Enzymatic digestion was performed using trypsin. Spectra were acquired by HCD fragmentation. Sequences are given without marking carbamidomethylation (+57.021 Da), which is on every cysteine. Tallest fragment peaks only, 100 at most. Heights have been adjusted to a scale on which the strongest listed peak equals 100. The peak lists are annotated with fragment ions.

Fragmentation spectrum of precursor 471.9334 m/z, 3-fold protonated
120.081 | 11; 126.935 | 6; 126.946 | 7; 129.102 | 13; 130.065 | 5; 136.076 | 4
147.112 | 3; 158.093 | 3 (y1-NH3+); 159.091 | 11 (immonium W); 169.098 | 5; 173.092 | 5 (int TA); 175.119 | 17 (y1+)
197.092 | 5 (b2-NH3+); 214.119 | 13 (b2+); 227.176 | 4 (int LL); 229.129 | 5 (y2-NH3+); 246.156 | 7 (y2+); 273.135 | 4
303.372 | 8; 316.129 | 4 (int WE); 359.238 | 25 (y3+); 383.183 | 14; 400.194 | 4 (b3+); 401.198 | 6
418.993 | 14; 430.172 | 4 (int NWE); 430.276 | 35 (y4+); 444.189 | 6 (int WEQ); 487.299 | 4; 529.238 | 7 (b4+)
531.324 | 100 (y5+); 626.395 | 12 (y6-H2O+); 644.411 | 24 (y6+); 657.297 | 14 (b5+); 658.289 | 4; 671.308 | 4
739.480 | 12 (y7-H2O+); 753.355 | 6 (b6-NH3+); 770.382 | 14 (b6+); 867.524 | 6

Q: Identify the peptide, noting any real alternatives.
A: VNWEQLLTAIAR
Conf.: firm, 99%

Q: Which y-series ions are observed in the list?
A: y1, y2, y3, y4, y5 and y6.

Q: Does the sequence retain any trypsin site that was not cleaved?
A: No missed cleavages.

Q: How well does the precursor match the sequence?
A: The theoretical m/z is 471.9331, which gives an error of +0.5 ppm.

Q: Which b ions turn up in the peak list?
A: b2, b3, b4, b5 and b6.